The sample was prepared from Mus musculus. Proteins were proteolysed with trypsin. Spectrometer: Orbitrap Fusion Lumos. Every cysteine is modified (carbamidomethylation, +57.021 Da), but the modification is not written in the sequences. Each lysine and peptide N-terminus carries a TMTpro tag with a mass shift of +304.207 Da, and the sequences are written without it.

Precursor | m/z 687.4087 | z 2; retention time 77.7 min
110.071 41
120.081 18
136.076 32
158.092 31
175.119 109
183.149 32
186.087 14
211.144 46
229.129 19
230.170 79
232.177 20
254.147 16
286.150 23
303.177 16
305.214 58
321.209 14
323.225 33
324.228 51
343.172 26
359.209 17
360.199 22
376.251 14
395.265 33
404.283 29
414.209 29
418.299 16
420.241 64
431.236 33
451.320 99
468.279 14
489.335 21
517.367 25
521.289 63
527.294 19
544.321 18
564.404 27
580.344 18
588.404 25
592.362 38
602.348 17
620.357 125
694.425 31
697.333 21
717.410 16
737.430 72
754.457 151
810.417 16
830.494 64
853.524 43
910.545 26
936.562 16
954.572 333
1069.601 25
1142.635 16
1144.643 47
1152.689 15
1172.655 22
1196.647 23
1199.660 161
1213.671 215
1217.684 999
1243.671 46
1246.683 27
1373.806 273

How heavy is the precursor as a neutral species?
1372.803 Da; that is (m/z − 1.00728) times 2.

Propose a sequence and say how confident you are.
1. DTVPLLAGGAR 99%

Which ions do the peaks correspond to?
158.092 → y1-NH3
175.119 → y1
186.087 → internal AGG
229.129 → y2-NH3
286.150 → y3-NH3
303.177 → y3
305.214 → whole tag
324.228 → internal PLL
343.172 → y4-NH3
360.199 → y4
395.265 → internal PLLA
414.209 → y5-NH3
420.241 → b1
431.236 → y5
521.289 → b2
527.294 → y6-NH3
544.321 → y6
592.362 → a3
602.348 → b3-H2O
620.357 → b3
717.410 → b4
737.430 → y8-NH3
754.457 → y8
830.494 → b5
853.524 → y9
936.562 → y10-H2O
954.572 → y10
1373.806 → precursor

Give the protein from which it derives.
Phosphoenolpyruvate carboxykinase [GTP], mitochondrial (Pck2, Q8BH04), residues 118 to 128.

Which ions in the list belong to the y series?
y1, y3, y4, y5, y6, y8, y9 and y10.